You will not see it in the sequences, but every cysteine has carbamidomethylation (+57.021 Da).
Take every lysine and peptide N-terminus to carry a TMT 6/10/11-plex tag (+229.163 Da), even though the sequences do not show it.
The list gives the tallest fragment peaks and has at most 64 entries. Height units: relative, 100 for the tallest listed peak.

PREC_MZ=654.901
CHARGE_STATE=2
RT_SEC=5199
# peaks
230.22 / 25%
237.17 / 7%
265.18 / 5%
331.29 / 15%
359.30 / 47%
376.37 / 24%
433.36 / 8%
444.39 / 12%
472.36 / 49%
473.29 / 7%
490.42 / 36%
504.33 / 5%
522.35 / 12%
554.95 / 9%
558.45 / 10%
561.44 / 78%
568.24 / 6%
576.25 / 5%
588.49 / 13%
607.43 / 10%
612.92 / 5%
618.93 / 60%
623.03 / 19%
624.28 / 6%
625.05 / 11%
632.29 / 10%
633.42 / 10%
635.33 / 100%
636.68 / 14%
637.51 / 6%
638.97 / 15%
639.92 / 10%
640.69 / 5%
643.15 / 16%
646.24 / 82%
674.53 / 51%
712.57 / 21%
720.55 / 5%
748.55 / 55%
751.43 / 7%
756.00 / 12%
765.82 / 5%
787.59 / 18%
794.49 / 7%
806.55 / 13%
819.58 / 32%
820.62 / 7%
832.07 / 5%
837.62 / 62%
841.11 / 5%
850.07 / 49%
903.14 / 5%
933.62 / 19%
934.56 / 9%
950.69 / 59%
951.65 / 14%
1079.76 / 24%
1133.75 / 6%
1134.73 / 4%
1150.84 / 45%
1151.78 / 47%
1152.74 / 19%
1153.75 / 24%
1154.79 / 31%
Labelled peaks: y1 +K (376.37), y2 +N (490.42), y3 +A (561.44), y4 +L (674.53), y5 +Y (837.62), y6 +L (950.69), b1 +E (359.30), b2 +L (472.36), b3 +Y (635.33), b4 +L (748.55), b5 +A (819.58), b6 +N (933.62), a1 (331.29), a2 (444.39), a3 (607.43), a4 (720.55), precursor-H2O^2+ (646.24), b6 isotope (934.56), y6 isotope (951.65)
Interpretation: ELYLANK
P(correct): 99%
Close rivals: none found
Molecular formula: C55[13C]8H103N11[15N]2O16
Share of listed intensity explained: 54%
Bond coverage: 6 of 6
Organism: Homo sapiens
Order not shown by the fragments: none

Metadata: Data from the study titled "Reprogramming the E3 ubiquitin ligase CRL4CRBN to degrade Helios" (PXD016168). The sample comes from Homo sapiens. Experimental condition: run type: fraction series; strain: Jurkat; material: cells; health: T-cell acute lymphoblastic leukemia cell line; time: 4 hours; tmt channels: vehicle (DMSO) x3, ALV1 1 µM, ALV2 1 µM; fraction: 19. Protease: trypsin. Peptides were fragmented with CID and the spectra were recorded on Orbitrap Fusion Lumos. Expect fragment mass errors of up to 0.5 m/z.